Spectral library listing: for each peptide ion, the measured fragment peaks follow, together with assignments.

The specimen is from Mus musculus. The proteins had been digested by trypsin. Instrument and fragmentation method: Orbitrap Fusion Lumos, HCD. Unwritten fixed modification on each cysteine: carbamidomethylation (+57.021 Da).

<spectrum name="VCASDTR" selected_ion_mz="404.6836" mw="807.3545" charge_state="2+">
<mass_to_charge>110.072 117.103 129.102 133.043 136.076 149.023 157.828 169.035 175.119 195.087 210.079 216.985 223.108 232.109 234.998 272.172 276.166 286.758 291.032 310.972 338.138 354.293 374.123 387.188 388.186 478.226 549.263 560.284 616.332 622.289 651.789 709.290 710.284 758.883</mass_to_charge>
<relInt>12 12 42 8 7 38 7 6 12 10 25 8 11 6 9 10 31 6 100 7 7 6 6 7 9 8 39 9 9 7 8 11 8 9</relInt>
<annotation>"" "" "" "C(cam) immonium" "" "" "" "" "y1" "" "" "" "" "a2" "" "" "y2" "" "" "" "" "" "" "" "" "y4" "y5" "" "" "" "" "y6" "" ""</annotation>
</spectrum>
P(correct): 99%

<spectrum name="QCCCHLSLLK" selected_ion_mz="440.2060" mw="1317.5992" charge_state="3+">
<mass_to_charge>101.071 102.055 103.054 110.071 116.017 120.081 129.066 129.102 130.086 133.043 136.075 143.118 147.113 157.133 159.077 171.149 173.128 175.119 178.064 181.061 183.148 185.129 195.075 197.128 199.180 201.123 203.102 210.025 215.139 223.107 227.047 244.074 244.165 260.197 272.069 296.194 310.174 350.608 351.106 359.202 364.606 421.147 434.202 436.245 455.660 460.312 464.666 498.199 512.203 515.764 516.756 519.748 521.206 537.284 569.293 573.397 587.260 628.304 654.294 710.451 728.198 764.338 870.488 1178.197</mass_to_charge>
<relInt>24 7 4 32 6 50 68 100 59 25 24 14 71 5 5 11 11 16 11 7 4 4 5 13 13 12 5 22 5 36 5 17 7 20 15 4 4 18 4 5 6 5 13 4 25 14 22 4 5 20 4 5 5 4 4 11 5 13 4 6 5 6 5 4</relInt>
<annotation>"a1" "" "" "H immonium" "" "" "" "y1-H2O" "y1-NH3" "C(cam) immonium" "" "" "y1" "" "" "" "" "" "" "" "" "" "" "" "" "" "" "" "" "" "" "" "" "y2" "b2-NH3" "" "" "" "" "" "b5-H2O++" "b6-H2O++" "prec-H2O+++" "" "" "y4" "b7-H2O++" "" "" "y8++" "" "" "b8-H2O++" "" "" "y5" "y9-NH3++" "" "" "y6" "b5-H2O" "" "y7" ""</annotation>
</spectrum>
P(correct): 99%